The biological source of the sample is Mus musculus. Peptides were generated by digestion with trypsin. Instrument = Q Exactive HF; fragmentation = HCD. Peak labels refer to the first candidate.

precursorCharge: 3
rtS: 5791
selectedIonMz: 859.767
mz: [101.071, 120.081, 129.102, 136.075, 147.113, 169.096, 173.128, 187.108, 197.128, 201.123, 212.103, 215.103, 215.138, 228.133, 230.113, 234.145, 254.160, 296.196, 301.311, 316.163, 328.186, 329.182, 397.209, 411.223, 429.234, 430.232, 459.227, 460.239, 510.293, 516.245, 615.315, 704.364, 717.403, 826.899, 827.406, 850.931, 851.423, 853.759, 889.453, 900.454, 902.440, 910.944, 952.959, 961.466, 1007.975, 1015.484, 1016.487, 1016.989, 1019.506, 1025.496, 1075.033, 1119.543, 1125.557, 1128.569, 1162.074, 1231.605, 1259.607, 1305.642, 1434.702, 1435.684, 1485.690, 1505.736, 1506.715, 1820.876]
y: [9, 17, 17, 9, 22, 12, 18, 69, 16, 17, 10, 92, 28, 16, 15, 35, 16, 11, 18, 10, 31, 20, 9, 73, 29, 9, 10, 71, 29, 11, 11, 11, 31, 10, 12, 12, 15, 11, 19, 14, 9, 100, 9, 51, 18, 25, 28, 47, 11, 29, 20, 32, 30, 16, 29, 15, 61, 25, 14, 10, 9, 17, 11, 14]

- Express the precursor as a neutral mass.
  2576.279 Da = 3 × (m/z − 1.00728).

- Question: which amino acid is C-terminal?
  Lysine [K].

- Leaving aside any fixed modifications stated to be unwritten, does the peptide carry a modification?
  No, there is none to report.

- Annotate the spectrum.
  147.113 is y(1) | 717.403 is y(5) | 889.453 is y(7) | 1119.543 is y(9) | 1305.642 is y(11) | 826.899 is y(14)++ | 1820.876 is y(16) | 910.944 is y(16)++ | 961.466 is y(17)++ | 1025.496 is y(18)++ | 1075.033 is y(19)++ | 1125.557 is y(20)++ | 215.103 is b(2) | 328.186 is b(3) | 429.234 is b(4) | 129.102 is y(1)-H2O | 952.959 is y(17)-NH3++ | 1016.487 is y(18)-H2O++ | 1016.989 is y(18)-NH3++ | 411.223 is b(4)-H2O | 510.293 is b(5)-H2O | 187.108 is a(2) | 853.759 is precursor-H2O+++ | 169.096 is internal-PA | 173.128 is internal-TV-CO | 197.128 is internal-IT-H2O | 201.123 is internal-TV | 212.103 is internal-QT-H2O | 215.138 is internal-IT | 228.133 is internal-VQ | 230.113 is internal-QT | 316.163 is internal-PAF | 329.182 is internal-TVQ | 430.232 is internal-TVQT | 516.245 is internal-PAFAE | 101.071 is imm Q | 120.081 is imm F | 827.406 is y(14)++ isotope

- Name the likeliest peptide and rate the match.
  DVITVQTPAFAESVTEGDVRWEK
Probability: 99%

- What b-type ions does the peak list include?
  b2, b3 and b4.